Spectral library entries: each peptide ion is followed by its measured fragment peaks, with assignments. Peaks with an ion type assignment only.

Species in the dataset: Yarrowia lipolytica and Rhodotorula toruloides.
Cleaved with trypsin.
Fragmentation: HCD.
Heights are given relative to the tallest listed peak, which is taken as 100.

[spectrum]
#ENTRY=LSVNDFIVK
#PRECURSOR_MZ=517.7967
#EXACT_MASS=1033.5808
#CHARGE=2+
(129.101 : 2) = y1-H2O
(130.085 : 4) = y1-NH3
(147.112 : 10) = y1
(159.112 : 6) = internal-SV-CO
(173.127 : 30) = a2
(183.112 : 3) = b2-H2O
(187.106 : 3) = internal-SV
(201.122 : 32) = b2
(214.117 : 2) = internal-VN
(246.180 : 9) = y2
(282.180 : 10) = b3-H2O
(329.144 : 2) = internal-VND
(359.264 : 6) = y3
(376.186 : 2) = internal-DFI
(377.144 : 6) = internal-NDF
(417.739 : 9) = y7 2+
(461.254 : 2) = y8 2+
(476.213 : 3) = internal-VNDF
(490.229 : 6) = internal-NDFI
(506.333 : 9) = y4
(508.791 : 4) = precursor-H2O 2+
(621.359 : 12) = y5
(658.318 : 4) = b6-H2O
(659.303 : 2) = b6-NH3
(676.329 : 3) = b6
(718.376 : 3) = y6-NH3
(735.402 : 65) = y6
(834.470 : 86) = y7
(903.491 : 7) = y8-H2O
(904.477 : 2) = y8-NH3
(921.501 : 100) = y8
Confidence: confident, 99%